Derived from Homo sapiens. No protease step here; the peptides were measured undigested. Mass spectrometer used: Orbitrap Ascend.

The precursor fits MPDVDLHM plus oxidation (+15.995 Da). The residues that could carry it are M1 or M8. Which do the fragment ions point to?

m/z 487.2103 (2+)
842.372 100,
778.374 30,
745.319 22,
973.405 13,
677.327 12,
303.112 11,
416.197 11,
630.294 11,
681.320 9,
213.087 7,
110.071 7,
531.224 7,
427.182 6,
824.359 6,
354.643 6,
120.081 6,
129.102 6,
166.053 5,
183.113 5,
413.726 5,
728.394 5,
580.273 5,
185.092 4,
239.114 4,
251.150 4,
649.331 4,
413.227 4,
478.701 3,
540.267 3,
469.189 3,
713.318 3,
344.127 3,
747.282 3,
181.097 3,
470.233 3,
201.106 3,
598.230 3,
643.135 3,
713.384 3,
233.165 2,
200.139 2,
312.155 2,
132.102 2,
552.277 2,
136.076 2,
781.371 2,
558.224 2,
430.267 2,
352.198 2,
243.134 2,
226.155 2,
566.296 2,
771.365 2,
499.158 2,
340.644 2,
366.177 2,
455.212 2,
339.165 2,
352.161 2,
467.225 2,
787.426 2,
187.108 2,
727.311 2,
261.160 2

The modification lies on M8, hence MPDVDLHM[Oxidation]. y2 at 303.112, y6 at 745.319 and y7 at 842.372 can be matched with the modification on M8, but not with it on M1.

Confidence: 0.99
What each peak is: imm(H) at 110.071; y1 at 166.053; int(PD-CO) at 185.092; a2 at 201.106; int(PD) at 213.087; y2-CH4SO at 239.114; int(LH) at 251.150; y2 at 303.112; int(PDV) at 312.155; b3 at 344.127; y3-CH4SO at 352.198; int(DLH) at 366.177; y3 at 416.197; int(PDVD) at 427.182; prec-CH4SO(2+) at 455.212; y4-CH4SO at 467.225; prec-NH3(2+) at 478.701; y4 at 531.224; int(PDVDL) at 540.267; b5 at 558.224; y5-CH4SO at 566.296; y5 at 630.294; int(PDVDLH) at 677.327; y6-CH4SO at 681.320; y6-H2O at 727.311; y6 at 745.319; y7-CH4SO at 778.374; y7-H2O at 824.359; y7 at 842.372